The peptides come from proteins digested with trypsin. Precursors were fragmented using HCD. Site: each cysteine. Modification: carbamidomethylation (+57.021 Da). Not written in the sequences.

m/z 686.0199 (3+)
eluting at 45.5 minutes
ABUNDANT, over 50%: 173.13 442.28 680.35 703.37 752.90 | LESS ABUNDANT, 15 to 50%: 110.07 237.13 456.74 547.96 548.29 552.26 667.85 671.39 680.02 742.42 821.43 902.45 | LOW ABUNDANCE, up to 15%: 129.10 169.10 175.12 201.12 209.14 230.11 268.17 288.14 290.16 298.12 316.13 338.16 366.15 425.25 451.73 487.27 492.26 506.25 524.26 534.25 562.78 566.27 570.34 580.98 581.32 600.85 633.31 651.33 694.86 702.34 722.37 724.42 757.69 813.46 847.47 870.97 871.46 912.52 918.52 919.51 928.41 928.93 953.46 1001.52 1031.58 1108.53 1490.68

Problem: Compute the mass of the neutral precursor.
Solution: Neutral mass = 3 × (m/z − 1.00728) = 2055.038 Da.

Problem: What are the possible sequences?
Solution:
- EWVHVAPLPDTYRGPYR: 0.99

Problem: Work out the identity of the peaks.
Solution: y_12++ = 703.37, y_13++ = 752.90, parent-NH3+++ = 680.35, y_11++ = 667.85, y_14++ = 821.43, y_14+++ iso1 = 548.29, y_14+++ = 547.96, y_7++ = 456.74, parent-H2O+++ = 680.02, internal VH = 237.13, imm(H) = 110.07, b_4+ = 552.26, b_4-H2O+ = 534.25, y_1+ = 175.12, b_5-H2O+ = 633.31, y_15++ iso1 = 871.46, internal VH-CO = 209.14, b_5+ = 651.33, b_2+ = 316.13, y_15+++ iso1 = 581.32, b_6+ = 722.37, y_12-NH3++ = 694.86, a_2+ = 288.14, b_2-H2O+ = 298.12, y_15++ = 870.97, y_15+++ = 580.98, internal VAP = 268.17, y_4+ = 492.26, internal AP = 169.10, y_9++ = 562.78, a_4+ = 524.26